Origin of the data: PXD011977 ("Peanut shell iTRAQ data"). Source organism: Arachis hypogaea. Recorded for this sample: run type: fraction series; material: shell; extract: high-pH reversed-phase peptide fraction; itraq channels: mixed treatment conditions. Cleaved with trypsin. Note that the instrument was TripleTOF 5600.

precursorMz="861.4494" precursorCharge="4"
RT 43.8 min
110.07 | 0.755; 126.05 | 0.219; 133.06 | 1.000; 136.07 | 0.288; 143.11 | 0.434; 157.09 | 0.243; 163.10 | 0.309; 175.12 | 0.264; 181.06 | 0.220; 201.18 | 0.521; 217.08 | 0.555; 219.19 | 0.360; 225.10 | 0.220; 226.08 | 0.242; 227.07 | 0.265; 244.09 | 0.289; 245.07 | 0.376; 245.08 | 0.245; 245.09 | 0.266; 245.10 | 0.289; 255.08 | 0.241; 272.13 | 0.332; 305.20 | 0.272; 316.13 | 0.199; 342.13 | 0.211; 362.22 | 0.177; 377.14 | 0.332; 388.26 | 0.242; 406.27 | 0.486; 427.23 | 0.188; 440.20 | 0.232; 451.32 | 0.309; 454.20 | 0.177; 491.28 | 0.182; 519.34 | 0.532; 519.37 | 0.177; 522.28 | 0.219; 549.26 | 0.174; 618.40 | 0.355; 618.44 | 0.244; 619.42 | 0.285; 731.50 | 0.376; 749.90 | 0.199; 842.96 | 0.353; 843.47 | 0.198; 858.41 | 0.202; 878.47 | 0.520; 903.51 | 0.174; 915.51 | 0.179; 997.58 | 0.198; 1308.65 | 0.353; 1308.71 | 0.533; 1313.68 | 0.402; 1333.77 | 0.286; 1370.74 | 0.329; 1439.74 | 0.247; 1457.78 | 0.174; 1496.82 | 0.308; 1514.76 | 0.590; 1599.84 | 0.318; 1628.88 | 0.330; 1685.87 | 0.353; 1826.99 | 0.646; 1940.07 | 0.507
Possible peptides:
#1 (itraq8)-TIVIEHSNDGSGIGAALLAASHSQYLGVDEN | 99%
PTMs: an iTRAQ 8-plex tag on the N-terminus | Explained intensity: 44% | Backbone bonds with an ion: 15 of 30 | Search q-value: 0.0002 | Source protein: Phosphotransferase (Ahy_A03g014503, A0A445DXW4) | Residues: 516-546 | Organism: Arachis hypogaea | Measured neutral mass: 3441.768 Da | Order not shown by the fragments: E5-H6, S7-D9, I13-G14, L18-V28, D29-E30
Ions assigned:
110.07  imm H
133.06  y1+
244.09  y2-H2O+
245.08  y2-NH3+
272.13  internal GVD
377.14  y3+
406.27  b1+
519.34  b2+
618.40  b3+
731.50  b4+
842.96  b14++
878.47  b15++
997.58  b6+
1308.71  b24-H2O++
1313.68  b9+
1370.74  b10+
1439.74  b11-H2O+
1457.78  b11+
1514.76  b12+
1826.99  b16+
1940.07  b17+